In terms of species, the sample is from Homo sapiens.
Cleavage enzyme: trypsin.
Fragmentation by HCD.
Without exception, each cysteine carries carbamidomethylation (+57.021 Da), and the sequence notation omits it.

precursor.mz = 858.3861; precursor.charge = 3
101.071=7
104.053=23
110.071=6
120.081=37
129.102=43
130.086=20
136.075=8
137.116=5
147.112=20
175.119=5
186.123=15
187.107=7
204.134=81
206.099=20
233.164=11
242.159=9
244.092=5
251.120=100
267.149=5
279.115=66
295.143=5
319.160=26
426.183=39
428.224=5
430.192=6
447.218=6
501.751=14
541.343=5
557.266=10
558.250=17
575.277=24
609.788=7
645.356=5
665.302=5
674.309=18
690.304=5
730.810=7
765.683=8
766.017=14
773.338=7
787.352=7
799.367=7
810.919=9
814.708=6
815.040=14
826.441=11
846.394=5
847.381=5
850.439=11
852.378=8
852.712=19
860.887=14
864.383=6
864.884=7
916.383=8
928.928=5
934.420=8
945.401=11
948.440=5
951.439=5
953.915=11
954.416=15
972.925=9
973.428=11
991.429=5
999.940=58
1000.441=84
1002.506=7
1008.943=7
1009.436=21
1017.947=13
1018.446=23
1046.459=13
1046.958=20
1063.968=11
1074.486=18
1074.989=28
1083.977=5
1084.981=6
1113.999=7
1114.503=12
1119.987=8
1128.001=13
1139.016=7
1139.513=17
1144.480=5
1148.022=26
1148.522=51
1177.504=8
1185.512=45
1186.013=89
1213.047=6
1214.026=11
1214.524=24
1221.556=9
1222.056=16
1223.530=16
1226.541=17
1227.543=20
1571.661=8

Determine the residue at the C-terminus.
Lysine, i.e. K.

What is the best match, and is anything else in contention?
  MFFIQACRGDETDRGVDQQDGK - 99%

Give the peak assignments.
y1	147.11
y2	204.13
y3	319.16
y4	447.22
y5	575.28
y6	690.30
y8	846.39
y9++	501.75
y11++	609.79
y12++	674.31
y17++	953.92
y18++	1017.95
y19++	1074.49
y20++	1148.02
y20+++	765.68
y21++	1221.56
y21+++	814.71
b2	279.12
b3	426.18
b10	1226.54
b13	1571.66
b14++	864.38
b17++	999.94
b18++	1063.97
b19++	1128.00
b20++	1185.51
b21++	1214.03
y1-H2O	129.10
y1-NH3	130.09
y2-H2O	186.12
y2-NH3	187.11
y4-NH3	430.19
y5-H2O	557.27
y5-NH3	558.25
y12-H2O++	665.30
y17-NH3++	945.40
y18-H2O++	1008.94
y18-NH3++	1009.44
y20-H2O++	1139.02
y20-NH3++	1139.51
y21-NH3++	1213.05
b17-NH3++	991.43
a2	251.12
precursor-H2O+++	852.38
precursor-NH3+++	852.71
internal DQ	244.09
internal FF-CO	267.15
internal FF	295.14
internal DRGV	428.22
immonium Q	101.07
immonium M	104.05
immonium F	120.08
y20+++ 13C	766.02
y21+++ 13C	815.04
b14++ 13C	864.88
y17++ 13C	954.42
b17++ 13C	1000.44
y18++ 13C	1018.45
y19++ 13C	1074.99
y20++ 13C	1148.52
b20++ 13C	1186.01
b21++ 13C	1214.52
y21++ 13C	1222.06
b10 13C	1227.54